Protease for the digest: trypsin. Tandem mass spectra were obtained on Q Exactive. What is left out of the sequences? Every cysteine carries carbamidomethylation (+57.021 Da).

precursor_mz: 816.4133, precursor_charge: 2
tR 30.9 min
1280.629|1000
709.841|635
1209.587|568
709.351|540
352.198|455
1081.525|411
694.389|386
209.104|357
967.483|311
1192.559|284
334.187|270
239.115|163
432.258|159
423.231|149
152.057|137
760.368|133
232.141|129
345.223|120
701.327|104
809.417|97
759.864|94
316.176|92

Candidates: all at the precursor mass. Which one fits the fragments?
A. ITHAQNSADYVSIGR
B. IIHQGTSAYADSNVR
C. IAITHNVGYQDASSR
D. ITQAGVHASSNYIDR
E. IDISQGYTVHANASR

Answer: A

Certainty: 99%
Fragment ions:
- 232.141: y2+ +GR
- 345.223: y3+ +I
- 432.258: y4+ +S
- 694.389: y6+ +YV
- 809.417: y7+ +D
- 967.483: y9+ +SA
- 1081.525: y10+ +N
- 1209.587: y11+ +Q
- 1280.629: y12+ +A
- 709.351: y13++ +H
- 759.864: y14++ +T
- 352.198: b3+ +ITH
- 423.231: b4+ +A
- 1192.559: y11-NH3+
- 334.187: b3-H2O+
- 209.104: HA internal
- 239.115: TH internal
- 760.368: y14++ iso1